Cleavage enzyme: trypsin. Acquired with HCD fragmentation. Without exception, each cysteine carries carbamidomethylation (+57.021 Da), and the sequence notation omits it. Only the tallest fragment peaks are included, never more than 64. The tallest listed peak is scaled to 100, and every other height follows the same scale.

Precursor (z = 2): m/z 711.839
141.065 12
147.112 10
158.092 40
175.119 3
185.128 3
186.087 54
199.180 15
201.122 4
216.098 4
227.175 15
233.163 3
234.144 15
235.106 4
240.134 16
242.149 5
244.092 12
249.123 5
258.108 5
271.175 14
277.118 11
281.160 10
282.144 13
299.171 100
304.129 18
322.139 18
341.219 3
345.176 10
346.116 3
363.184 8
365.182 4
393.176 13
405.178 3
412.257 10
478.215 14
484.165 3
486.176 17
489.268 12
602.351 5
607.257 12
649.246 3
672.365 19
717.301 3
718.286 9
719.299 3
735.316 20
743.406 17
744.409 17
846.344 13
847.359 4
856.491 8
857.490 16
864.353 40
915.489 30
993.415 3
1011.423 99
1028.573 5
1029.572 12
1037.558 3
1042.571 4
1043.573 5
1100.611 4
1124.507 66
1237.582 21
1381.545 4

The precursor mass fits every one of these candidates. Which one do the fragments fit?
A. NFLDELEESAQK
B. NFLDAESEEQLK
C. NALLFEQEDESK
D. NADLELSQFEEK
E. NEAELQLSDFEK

C.

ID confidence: 99%
Assigned peaks: 299.171 -> b3, 1011.423 -> y8, 1124.507 -> y9, 186.087 -> b2, 158.092 -> a2, 864.353 -> y7, 1237.582 -> y10, 735.316 -> y6, 227.175 -> int LL, 234.144 -> y2, 199.180 -> int LL-CO, 271.175 -> a3, 478.215 -> y4, 282.144 -> b3-NH3, 846.344 -> y7-H2O, 607.257 -> y5, 277.118 -> int FE, 147.112 -> y1, 281.160 -> b3-H2O, 345.176 -> y3-H2O, 412.257 -> b4, 718.286 -> y6-NH3, 363.184 -> y3, 249.123 -> int FE-CO, 258.108 -> int EQ, 405.178 -> int FEQ, 993.415 -> y8-H2O, 717.301 -> y6-H2O, 185.128 -> int AL